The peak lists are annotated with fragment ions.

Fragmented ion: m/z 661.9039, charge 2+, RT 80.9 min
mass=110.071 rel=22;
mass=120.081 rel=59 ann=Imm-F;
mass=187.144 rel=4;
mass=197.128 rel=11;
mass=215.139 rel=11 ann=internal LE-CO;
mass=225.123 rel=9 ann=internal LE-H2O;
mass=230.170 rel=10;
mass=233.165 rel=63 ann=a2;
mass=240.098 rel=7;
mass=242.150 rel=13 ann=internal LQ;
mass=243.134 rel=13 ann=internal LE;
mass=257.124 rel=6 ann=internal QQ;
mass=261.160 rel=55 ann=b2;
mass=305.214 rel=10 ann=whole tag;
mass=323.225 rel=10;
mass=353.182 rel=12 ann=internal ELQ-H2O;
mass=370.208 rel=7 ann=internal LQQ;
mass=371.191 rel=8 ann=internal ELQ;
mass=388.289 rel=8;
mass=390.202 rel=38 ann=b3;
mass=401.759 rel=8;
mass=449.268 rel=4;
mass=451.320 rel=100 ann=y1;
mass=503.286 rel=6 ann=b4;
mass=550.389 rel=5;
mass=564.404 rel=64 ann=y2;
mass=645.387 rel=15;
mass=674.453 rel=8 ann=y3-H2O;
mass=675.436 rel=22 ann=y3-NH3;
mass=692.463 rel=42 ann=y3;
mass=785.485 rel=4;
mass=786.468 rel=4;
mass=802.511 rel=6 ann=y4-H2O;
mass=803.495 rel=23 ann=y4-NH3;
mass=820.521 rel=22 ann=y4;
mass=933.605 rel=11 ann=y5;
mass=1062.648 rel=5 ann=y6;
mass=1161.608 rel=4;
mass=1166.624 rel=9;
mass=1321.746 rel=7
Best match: FLELQQLK[+304.2071] [almost certain]
Calculated monoisotopic mass: 1321.7930 Da; Protein: Disks large-associated protein 3 (Dlgap3, P97838); Protein's organism: Rattus norvegicus; Stretches of unproven order: F1-L2

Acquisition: The material is from Rattus norvegicus. Experimental condition: material: hippocampus; time: young adult (8 weeks old at start); tmt mix: ethanol gavage and water gavage rats; fraction: 7. Peptides were produced with trypsin as the protease. The spectra were recorded on Q Exactive HF.